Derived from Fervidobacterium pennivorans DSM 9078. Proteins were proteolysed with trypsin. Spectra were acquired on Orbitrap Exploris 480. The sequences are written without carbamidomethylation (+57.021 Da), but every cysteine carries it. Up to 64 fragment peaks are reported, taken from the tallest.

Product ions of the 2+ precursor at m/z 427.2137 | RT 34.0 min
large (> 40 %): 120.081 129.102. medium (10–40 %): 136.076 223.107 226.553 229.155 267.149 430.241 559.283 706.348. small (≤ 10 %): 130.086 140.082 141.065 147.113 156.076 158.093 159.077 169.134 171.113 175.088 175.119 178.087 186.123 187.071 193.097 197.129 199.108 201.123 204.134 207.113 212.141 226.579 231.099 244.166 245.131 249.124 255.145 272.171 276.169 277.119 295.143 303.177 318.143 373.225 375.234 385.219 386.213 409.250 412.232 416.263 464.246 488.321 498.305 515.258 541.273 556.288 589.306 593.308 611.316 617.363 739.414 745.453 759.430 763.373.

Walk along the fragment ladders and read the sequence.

The precursor m/z of 427.2137 at charge 2+ translates to a neutral mass of 852.413 Da.

y series (read from the C-terminus; start 19.018, water plus a proton):
y1 175.119: +156.101 = R
y2 272.171: +97.052 = P
y4 430.241: +158.070 = perhaps A + S, or G + T (order unknown)
y5 559.283: +129.042 = E
y6 706.348: +147.065 = F
Remaining mass between the last y ion and MH+: 147.07 = F

Reading, N- to C-terminus: FFE{158.070}PR (unresolved stretches are given as masses).

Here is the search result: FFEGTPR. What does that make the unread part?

Gap 158.070 -> GT (158.069)
The whole peptide comes to 852.413 Da, against 852.413 measured.

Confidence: 99%
Peak identities:
- 175.12: y1
- 272.17: y2
- 430.24: y4
- 559.28: y5
- 706.35: y6
- 295.14: b2
- 158.09: y1-NH3
- 255.15: y2-NH3
- 412.23: y4-H2O
- 207.11: y4-NH3²⁺
- 541.27: y5-H2O
- 267.15: a2
- 141.07: internal GT-H2O
- 159.08: internal GT
- 171.11: internal TP-CO
- 187.07: internal EG
- 199.11: internal TP
- 249.12: internal FE-CO
- 277.12: internal FE
- 120.08: immonium F